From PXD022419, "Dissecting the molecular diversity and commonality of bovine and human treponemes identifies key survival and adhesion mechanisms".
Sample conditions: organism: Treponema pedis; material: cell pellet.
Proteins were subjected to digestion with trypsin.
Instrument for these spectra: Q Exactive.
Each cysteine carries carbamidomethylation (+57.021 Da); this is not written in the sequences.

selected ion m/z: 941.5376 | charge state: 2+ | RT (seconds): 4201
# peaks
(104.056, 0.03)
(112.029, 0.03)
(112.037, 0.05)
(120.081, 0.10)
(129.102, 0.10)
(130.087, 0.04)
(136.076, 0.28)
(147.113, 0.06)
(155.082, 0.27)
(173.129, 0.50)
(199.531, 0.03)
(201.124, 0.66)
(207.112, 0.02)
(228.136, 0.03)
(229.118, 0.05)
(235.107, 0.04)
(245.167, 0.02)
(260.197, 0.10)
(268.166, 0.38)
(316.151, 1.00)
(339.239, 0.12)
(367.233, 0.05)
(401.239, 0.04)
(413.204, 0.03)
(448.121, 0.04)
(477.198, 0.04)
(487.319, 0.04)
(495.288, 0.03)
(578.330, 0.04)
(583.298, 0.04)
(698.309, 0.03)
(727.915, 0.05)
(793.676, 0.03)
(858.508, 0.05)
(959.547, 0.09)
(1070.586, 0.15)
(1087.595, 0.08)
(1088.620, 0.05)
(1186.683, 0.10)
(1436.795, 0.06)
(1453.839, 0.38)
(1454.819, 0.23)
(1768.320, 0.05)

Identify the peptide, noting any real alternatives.
1. SLDIPGLVQTSLNNGILK (confidence 99%)

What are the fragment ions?
  147.113 y1
  260.197 y2
  858.508 y8
  959.547 y9
  1186.683 y11
  1453.839 y14
  201.124 b2
  316.151 b3
  129.102 y1-H2O
  130.087 y1-NH3
  1070.586 y10-NH3
  173.129 a2
  155.082 internal-PG
  228.136 internal-VQ
  229.118 internal-LD
  268.166 internal-IPG
  367.233 internal-PGLV